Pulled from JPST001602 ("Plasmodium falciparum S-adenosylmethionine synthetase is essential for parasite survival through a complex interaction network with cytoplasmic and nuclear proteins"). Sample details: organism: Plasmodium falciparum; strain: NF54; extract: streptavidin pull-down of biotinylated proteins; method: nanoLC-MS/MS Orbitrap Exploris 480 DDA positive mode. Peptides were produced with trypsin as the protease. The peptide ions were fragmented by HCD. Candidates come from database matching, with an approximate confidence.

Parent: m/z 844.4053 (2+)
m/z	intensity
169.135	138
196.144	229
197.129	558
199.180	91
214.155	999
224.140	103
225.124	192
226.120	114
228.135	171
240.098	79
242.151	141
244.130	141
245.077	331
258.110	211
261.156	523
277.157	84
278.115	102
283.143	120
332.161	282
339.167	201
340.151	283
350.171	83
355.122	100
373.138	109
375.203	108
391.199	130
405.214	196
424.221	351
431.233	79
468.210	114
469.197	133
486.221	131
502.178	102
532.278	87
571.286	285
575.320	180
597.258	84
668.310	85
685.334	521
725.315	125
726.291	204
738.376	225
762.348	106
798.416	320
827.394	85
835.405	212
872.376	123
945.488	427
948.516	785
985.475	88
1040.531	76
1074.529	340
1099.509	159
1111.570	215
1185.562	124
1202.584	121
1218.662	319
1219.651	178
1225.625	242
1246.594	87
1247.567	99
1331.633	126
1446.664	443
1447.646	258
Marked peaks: 261.156 (y2 +NK); 424.221 (y3 +Y); 571.286 (y4 +F); 685.334 (y5 +N); 798.416 (y6 +L); 945.488 (y7 +F); 1074.529 (y8 +E); 1202.584 (y9 +Q); 1331.633 (y10 +E); 1446.664 (y11 +D); 242.151 (b2 +QI); 486.221 (b4 +DE); 244.130 (y2-NH3); 668.310 (y5-NH3); 391.199 (y6-NH3 2+); 1185.562 (y9-NH3); 224.140 (b2-H2O); 225.124 (b2-NH3); 339.167 (b3-H2O); 340.151 (b3-NH3); 468.210 (b4-H2O); 469.197 (b4-NH3); 597.258 (b5-NH3); 725.315 (b6-H2O); 726.291 (b6-NH3); 872.376 (b7-H2O); 985.475 (b8-H2O); 1099.509 (b9-H2O); 1247.567 (b10-NH3); 214.155 (a2); 835.405 (precursor-H2O 2+); 228.135 (internal-LN); 240.098 (internal-EQ-H2O); 245.077 (internal-DE); 258.110 (internal-EQ); 278.115 (internal-YN); 373.138 (internal-DEQ); 375.203 (internal-FLN); 502.178 (internal-DEQE)
Hits:
1. QIDEQEFLNFYNK, probability 0.99
Modified residues: none; Chemical formula: C77H110N18O25; Calculated mass: 1686.7890 Da; Bonds covered: 10 of 12; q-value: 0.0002; Order taken from the database: Q1-I2, N12-K13
Probably mixed in: VSYLNYPIYGIGSNK (2+), giving 350.171 (b3); 405.214 (y4); 575.320 (y6); 738.376 (y7); 948.516 (y9); 1225.625 (y11)